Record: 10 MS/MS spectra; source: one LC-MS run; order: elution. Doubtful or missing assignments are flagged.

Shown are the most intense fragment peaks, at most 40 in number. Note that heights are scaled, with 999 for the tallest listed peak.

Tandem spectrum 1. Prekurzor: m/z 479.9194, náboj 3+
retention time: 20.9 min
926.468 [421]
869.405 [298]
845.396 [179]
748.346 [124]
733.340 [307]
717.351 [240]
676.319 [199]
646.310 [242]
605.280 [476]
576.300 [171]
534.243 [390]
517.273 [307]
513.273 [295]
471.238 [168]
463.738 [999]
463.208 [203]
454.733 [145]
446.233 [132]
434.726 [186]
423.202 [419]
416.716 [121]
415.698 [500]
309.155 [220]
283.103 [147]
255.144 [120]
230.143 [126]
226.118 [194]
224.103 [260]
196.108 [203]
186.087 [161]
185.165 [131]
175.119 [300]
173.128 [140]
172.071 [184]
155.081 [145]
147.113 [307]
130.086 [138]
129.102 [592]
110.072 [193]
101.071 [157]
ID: NGQLVPSHSNKEK
Confidence in the match: strong
Stretches of unproven order: N1-G2, Q3-L4, P6-E12
Assigned peaks: 101.07 imm. Q, 110.07 imm. H, 129.10 y1-H2O, 130.09 y1-NH3, 147.11 y1, 172.07 b2, 283.10 b3-NH3, 454.73 y8-H2O++, 463.74 y8++, 513.27 y9++, 926.47 y8

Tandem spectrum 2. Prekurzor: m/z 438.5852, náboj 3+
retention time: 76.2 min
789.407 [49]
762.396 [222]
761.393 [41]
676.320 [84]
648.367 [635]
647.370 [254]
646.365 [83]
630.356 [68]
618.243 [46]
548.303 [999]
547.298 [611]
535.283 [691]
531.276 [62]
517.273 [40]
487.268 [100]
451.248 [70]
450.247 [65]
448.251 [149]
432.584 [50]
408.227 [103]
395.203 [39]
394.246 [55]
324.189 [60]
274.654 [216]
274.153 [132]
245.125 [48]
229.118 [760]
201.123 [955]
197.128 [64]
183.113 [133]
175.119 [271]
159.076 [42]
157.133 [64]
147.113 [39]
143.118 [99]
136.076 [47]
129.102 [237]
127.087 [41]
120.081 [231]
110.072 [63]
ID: QLVALLKDEER
Confidence in the match: strong
Stretches of unproven order: Q1-V3, A4-L5, K7-E10
Assigned peaks: 175.12 y1, 324.19 b3-NH3, 394.25 b4-H2O, 395.20 y6++, 432.58 precursor-H2O+++, 487.27 y8++, 676.32 y5, 789.41 y6

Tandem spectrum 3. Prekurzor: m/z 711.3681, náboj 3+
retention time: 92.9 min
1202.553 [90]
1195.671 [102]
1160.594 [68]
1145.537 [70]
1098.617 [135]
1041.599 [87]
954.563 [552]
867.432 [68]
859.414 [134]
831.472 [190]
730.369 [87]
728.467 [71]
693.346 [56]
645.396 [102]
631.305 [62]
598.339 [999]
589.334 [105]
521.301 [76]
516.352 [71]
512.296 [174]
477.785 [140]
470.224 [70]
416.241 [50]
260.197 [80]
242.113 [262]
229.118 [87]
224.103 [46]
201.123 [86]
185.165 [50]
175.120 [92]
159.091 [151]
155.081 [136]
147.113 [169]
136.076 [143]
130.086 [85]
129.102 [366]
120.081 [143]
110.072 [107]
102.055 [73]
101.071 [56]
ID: KTENTGVELDDVWELQKK
Confidence in the match: very strong
Stretches of unproven order: K1-G6, L15-K17
Assigned peaks: 101.07 imm. Q, 102.06 imm. E, 129.10 y1-H2O, 130.09 y1-NH3, 147.11 y1, 159.09 imm. W, 416.24 y6++, 516.35 y4, 631.31 b6, 645.40 y5, 693.35 y11-NH3++, 730.37 b7, 831.47 y6, 859.41 b8, 1160.59 y9, 1202.55 b11

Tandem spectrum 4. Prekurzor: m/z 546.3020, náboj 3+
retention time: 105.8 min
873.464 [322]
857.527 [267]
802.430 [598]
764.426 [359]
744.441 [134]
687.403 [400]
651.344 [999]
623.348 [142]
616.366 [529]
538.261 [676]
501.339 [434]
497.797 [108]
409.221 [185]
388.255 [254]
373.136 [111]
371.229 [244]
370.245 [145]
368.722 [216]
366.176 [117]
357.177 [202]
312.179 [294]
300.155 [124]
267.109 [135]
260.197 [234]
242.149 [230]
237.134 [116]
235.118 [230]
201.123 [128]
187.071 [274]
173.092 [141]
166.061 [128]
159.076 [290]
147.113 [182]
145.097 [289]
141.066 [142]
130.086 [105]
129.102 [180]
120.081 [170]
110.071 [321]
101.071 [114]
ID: TAVHELLADADIQLK
Confidence in the match: very strong
Stretches of unproven order: T1-A2, V3-H4
Assigned peaks: 101.07 imm. Q, 110.07 imm. H, 129.10 y1-H2O, 130.09 y1-NH3, 145.10 a2, 147.11 y1, 159.08 internal AD-CO, 173.09 b2, 187.07 internal AD, 237.13 internal VH, 242.15 internal IQ, 260.20 y2, 267.11 internal HE, 300.16 internal LAD, 357.18 internal DIQ, 366.18 internal VHE, 370.25 y3-H2O, 371.23 y3-NH3, 373.14 internal ADAD, 388.26 y3, 409.22 b4, 501.34 y4, 538.26 b5, 616.37 y5, 623.35 a6, 651.34 b6, 687.40 y6, 764.43 b7, 802.43 y7, 873.46 y8

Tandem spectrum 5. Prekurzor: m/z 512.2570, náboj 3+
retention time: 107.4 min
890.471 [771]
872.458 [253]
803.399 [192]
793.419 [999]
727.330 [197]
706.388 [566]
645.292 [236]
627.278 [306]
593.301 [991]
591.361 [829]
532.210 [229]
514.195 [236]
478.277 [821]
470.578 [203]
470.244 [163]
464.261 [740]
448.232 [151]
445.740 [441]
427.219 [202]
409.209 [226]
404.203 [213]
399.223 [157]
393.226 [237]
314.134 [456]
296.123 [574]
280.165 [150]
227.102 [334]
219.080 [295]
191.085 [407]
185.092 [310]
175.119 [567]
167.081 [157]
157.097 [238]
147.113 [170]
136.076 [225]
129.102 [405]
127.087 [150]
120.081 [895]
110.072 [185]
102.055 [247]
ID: M[Oxidation]APESIPSLEAFAR
Confidence in the match: very strong
Stretches of unproven order: M1-A2, P3-S5, F12-A13
Assigned peaks: 102.06 imm. E, 120.08 imm. F, 157.10 internal PS-CO, 167.08 internal PS-H2O, 175.12 y1, 185.09 internal PS, 191.09 a2, 219.08 b2, 227.10 internal PE, 296.12 internal PES-H2O, 314.13 internal PES, 393.23 y3, 427.22 internal PESI, 445.74 y8++, 464.26 y4, 514.20 b5-H2O, 532.21 b5, 593.30 y5, 627.28 b6-H2O, 645.29 b6, 706.39 y6, 793.42 y7, 872.46 y8-H2O, 890.47 y8

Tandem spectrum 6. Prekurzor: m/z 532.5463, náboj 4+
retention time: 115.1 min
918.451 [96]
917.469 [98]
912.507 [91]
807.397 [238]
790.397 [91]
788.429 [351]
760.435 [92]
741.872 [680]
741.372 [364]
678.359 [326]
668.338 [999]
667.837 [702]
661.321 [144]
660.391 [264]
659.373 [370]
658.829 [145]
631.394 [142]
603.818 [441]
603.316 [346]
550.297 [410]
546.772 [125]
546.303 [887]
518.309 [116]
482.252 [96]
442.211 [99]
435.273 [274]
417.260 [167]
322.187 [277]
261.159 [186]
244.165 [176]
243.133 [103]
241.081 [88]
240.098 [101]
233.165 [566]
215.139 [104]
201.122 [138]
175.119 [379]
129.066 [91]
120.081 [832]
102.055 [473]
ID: C[Carbamidomethyl]VSLILDLSLTPHPSHLPK
Confidence in the match: weak
Assigned peaks: 244.17 y2, 442.21 b4-H2O, 660.39 y6-H2O, 912.51 y8
Probable second peptide in the scan: RLFELEEQDLFR [z=3] - 175.12 y1, 322.19 y2, 417.26 b3, 435.27 y3, 546.30 b4, 550.30 y4, 678.36 y5, 788.43 b6, 807.40 y6, 917.47 b7

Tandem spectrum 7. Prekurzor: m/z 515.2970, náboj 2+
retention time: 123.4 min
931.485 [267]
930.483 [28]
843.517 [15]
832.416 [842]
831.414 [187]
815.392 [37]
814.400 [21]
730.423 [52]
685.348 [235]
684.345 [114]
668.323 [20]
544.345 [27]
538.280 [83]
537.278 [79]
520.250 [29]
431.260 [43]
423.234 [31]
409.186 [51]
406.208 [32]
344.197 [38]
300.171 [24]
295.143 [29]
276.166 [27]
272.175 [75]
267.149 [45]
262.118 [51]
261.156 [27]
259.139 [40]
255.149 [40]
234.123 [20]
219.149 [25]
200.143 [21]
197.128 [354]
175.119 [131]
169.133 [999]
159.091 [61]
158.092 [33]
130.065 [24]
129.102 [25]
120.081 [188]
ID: WLWIGLNK
Confidence in the match: strong
Stretches of unproven order: G5-L6, N7-K8
Assigned peaks: 129.10 y1-H2O, 159.09 imm. W, 261.16 y2, 272.18 a2, 300.17 b2, 431.26 y4, 544.35 y5, 730.42 y6, 843.52 y7

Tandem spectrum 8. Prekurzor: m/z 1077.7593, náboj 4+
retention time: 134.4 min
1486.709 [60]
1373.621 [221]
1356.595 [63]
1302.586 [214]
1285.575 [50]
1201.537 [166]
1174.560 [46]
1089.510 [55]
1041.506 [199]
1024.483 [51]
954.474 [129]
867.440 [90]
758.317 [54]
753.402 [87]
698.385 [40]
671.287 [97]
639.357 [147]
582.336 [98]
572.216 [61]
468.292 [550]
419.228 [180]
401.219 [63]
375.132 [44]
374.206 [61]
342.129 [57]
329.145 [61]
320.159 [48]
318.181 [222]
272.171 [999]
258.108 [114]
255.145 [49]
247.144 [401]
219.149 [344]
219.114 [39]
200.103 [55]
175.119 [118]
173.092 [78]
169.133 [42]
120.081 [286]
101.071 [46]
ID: VFATPEDTEVSPNKGTLSVMDQFAQEIATC[Carbamidomethyl]SSNNGNPVPR
Confidence in the match: strong
Stretches of unproven order: V1-F2, P5-V10, S11-E26, P37-V38
Assigned peaks: 101.07 imm. Q, 120.08 imm. F, 173.09 internal AT, 175.12 y1, 200.10 internal AQ, 219.11 internal FA, 219.15 a2, 247.14 b2, 255.15 y2-NH3, 258.11 internal QE, 272.17 y2, 318.18 b3, 320.16 internal FAT, 329.15 internal AQE, 342.13 internal PED, 375.13 internal MDQ, 401.22 b4-H2O, 419.23 b4, 468.29 y4, 572.22 internal PEDTE, 582.34 y5, 639.36 y6, 671.29 internal PEDTEV, 753.40 y7, 867.44 y8, 954.47 y9, 1024.48 y10-NH3, 1041.51 y10, 1089.51 b10, 1201.54 y11, 1302.59 y12, 1356.60 y13-NH3, 1373.62 y13, 1486.71 y14

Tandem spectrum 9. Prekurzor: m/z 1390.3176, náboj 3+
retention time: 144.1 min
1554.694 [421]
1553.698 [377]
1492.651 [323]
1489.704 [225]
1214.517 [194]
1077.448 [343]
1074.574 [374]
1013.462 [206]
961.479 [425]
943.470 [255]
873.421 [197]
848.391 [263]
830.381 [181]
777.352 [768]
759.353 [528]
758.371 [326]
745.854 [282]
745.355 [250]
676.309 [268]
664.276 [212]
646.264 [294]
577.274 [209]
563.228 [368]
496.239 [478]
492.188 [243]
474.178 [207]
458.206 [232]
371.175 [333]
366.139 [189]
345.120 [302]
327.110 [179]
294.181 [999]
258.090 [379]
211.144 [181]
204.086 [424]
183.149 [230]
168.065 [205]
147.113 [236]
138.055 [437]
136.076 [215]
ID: LPC[Carbamidomethyl]SFATLALLGSYTIQSELGDYDPELHGM[Oxidation]DYVSDFK
Confidence in the match: strong
Stretches of unproven order: L1-P2, F5-A6, L8-A9, L11-D24, P25-L27, G29-D31, Y32-V33, S34-D35
Assigned peaks: 136.08 imm. Y, 147.11 y1, 183.15 a2, 211.14 b2, 258.09 internal PC[Carbamidomethyl], 294.18 y2, 327.11 internal PC[Carbamidomethyl]S-H2O, 345.12 internal PC[Carbamidomethyl]S, 371.18 b3, 458.21 b4, 492.19 internal PC[Carbamidomethyl]SF, 496.24 y4, 563.23 internal PC[Carbamidomethyl]SFA, 664.28 internal PC[Carbamidomethyl]SFAT, 676.31 b6, 758.37 y6, 759.35 b7-H2O, 777.35 b7, 943.47 b9-H2O, 961.48 b9, 1013.46 y9-CH4SO, 1074.57 b10, 1077.45 y9, 1214.52 y10, 1553.70 y13, 1554.69 y13 M+1

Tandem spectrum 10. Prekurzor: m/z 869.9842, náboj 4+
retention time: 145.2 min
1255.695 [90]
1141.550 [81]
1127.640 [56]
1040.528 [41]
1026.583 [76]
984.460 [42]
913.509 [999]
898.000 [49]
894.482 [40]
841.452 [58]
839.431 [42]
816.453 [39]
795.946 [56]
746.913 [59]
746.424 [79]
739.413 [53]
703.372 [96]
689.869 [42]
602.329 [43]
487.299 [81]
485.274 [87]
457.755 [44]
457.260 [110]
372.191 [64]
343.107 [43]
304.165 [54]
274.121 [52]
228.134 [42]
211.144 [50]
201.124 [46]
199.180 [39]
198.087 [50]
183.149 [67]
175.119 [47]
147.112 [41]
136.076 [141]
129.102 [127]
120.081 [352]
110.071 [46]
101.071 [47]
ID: GVFPPQLEKPTM[Oxidation]AVIGLVQSLGATIPITDLQAR
Confidence in the match: strong
Stretches of unproven order: G1-F3, P4-L7, E8-G16, V18-L21, G22-A23, L30-A32
Assigned peaks: 101.07 imm. Q, 120.08 imm. F, 129.10 a2, 175.12 y1, 183.15 internal IP-CO, 201.12 internal SL, 211.14 internal IP, 228.13 internal VQ, 304.17 b3, 457.26 y8++, 487.30 y4, 602.33 y5, 703.37 y6, 739.41 b7, 816.45 y7, 841.45 b16++, 898.00 b17++, 913.51 y8, 1026.58 y9, 1127.64 y10, 1255.70 y12

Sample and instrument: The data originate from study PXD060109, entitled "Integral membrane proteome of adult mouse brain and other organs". Sample species: Mus musculus. Sample conditions: genotype: wild type; material: lung; extract: integral membrane fraction (carbonate-extracted); time: adult. The protease here was trypsin.